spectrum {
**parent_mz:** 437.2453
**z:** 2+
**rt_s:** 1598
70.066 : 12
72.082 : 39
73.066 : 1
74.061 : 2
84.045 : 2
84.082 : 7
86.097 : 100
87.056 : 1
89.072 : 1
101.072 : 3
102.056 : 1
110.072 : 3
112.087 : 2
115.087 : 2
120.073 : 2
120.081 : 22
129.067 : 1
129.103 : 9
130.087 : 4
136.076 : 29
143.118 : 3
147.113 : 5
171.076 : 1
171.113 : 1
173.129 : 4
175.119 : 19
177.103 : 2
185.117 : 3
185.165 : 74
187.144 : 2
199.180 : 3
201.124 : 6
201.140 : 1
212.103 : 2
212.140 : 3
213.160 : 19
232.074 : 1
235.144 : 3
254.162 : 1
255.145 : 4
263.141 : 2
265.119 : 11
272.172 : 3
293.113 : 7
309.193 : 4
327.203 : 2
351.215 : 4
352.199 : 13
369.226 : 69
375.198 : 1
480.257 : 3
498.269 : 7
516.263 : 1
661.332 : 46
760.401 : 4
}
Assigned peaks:
Imm-P	70.066
Imm-V	72.082
Imm-E-H2O	84.045
Imm-L/I	86.097
Imm-E	102.056
Imm-R-NH3	112.087
Imm-Y	136.076
y1+	175.119
a2+	185.165
b2+	213.160
internal-VY-CO	235.144
y2-H2O+	254.162
y2-NH3+	255.145
internal-VY	263.141
internal-YE-CO	265.119
y2+	272.172
internal-YE	293.113
y3-H2O+	351.215
y3-NH3+	352.199
y3+	369.226
y4-H2O+	480.257
y4+	498.269
y5+	661.332
y6+	760.401
Shortlist:
  LVYEPPR (99%)
Mods: none
Calculated monoisotopic mass: 872.4756 Da
Precursor mass error: +0.5 ppm
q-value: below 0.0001
Protein's organism: Gibberella zeae
Observed mass: 872.476 Da
Residues the ladder does not order: none

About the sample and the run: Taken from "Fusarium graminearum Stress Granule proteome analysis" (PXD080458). Biological source: Fusarium graminearum. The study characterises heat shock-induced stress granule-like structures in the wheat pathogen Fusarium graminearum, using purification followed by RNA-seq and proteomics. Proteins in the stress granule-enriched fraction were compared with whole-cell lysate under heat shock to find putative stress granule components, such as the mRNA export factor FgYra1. Sample details: extract: stress granule-enriched fraction. Proteins were digested with trypsin. The instrument used was Q Exactive.